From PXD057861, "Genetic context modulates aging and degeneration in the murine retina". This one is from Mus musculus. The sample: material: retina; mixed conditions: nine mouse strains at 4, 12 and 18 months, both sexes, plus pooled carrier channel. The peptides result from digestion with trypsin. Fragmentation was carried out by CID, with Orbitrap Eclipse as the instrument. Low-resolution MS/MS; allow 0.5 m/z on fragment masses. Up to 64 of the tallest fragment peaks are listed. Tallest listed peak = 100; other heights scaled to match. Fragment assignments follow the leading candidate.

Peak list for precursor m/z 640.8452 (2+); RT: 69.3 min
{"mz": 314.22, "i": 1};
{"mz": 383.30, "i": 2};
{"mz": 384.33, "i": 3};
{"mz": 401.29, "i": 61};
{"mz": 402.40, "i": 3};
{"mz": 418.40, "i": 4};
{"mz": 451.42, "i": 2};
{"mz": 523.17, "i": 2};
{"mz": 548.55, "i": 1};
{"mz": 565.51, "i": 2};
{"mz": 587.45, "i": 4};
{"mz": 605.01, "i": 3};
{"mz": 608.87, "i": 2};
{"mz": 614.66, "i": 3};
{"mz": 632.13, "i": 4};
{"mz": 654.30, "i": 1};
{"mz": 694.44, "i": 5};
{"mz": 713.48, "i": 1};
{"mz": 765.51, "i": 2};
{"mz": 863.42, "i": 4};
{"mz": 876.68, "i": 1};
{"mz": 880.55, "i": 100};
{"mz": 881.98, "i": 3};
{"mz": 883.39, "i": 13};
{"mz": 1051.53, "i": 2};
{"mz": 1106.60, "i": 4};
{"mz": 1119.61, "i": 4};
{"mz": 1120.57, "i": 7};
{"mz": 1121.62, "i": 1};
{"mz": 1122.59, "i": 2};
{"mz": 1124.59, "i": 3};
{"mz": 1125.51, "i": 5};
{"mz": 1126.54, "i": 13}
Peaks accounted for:
383.30  y3-H2O
384.33  y3-NH3
401.29  y3
402.40  y3 M+1
418.40  b1
587.45  y5
632.13  precursor-H2O++
694.44  b3
765.51  b4
863.42  y7
880.55  b5
1106.60  b7
Ranking:
1. [+304.2071]-LFEADPER (99%)
Modified residues: a TMTpro tag on the N-terminus | Molecular formula: C51[13C]7H90N12[15N]2O18 | Calculated mass: 1279.6733 Da | Intensity explained: 74% | Cleavages seen: 5 of 7 | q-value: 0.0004 | Precursor neutral mass: 1279.676 Da